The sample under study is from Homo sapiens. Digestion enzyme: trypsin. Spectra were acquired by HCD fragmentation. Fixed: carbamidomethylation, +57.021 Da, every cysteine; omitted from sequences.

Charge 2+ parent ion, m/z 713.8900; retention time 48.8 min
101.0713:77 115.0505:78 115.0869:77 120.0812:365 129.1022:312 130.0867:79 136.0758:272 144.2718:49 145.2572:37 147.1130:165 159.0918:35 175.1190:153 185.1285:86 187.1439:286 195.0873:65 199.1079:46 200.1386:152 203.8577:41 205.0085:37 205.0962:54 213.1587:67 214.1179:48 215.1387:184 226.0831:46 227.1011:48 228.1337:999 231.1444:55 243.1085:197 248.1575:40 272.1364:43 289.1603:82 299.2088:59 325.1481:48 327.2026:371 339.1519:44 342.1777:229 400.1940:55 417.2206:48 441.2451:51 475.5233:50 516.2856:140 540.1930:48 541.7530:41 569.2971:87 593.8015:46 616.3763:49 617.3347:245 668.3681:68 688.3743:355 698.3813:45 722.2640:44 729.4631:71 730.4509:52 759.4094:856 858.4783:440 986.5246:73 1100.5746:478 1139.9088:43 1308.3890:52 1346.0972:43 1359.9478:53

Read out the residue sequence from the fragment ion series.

The neutral mass of the precursor (m/z 713.8900, 2+) is 1425.765 Da.

y ions in order from the C-terminus, measured from water plus a proton (19.018):
y1 175.1190: +156.1012 = R
y2 289.1603: +114.0413 = N
y3 417.2206: +128.0603 = Q
y4 516.2856: +99.0650 = V
y5 617.3347: +101.0491 = T
y6 688.3743: +71.0396 = A
y7 759.4094: +71.0351 = A
y8 858.4783: +99.0689 = V
y9 986.5246: +128.0463 = Q
y10 1100.5746: +114.0500 = N
Last y -> MH+ (whole peptide): 326.20 = unidentified residues

Starting from a proton (1.007), the b series reads from the N-terminus:
b ion 115.0505: +114.0432 = possibly N, or G + G
b ion 228.1337: +113.0832 = L/I
b ion 327.2026: +99.0689 = V
b ion 441.2451: +114.0425 = N
b ion 569.2971: +128.0520 = Q
b ion 668.3681: +99.0710 = V

That gives <114.0432>LVNQVAATVQNR; these steps do not settle the rest. Any L could be I.

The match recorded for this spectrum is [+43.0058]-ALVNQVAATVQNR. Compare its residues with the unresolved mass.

- [+43.0058]-A: calculated 114.043, observed 114.0432
The peptide's calculated mass is 1425.769 Da.

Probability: 0.99
Fragment annotation: {"y1": 175.1190, "y2": 289.1603, "y3": 417.2206, "y4": 516.2856, "y5": 617.3347, "y6": 688.3743, "y7": 759.4094, "y8": 858.4783, "y9": 986.5246, "y10": 1100.5746, "b1": 115.0505, "b2": 228.1337, "b3": 327.2026, "b4": 441.2451, "b5": 569.2971, "b6": 668.3681, "y2-17": 272.1364, "y3-17": 400.1940, "a2": 200.1386, "a3": 299.2088, "internal LV": 213.1587, "internal VN": 214.1179, "internal NQ": 243.1085, "internal VNQ": 342.1777, "immonium Q": 101.0713}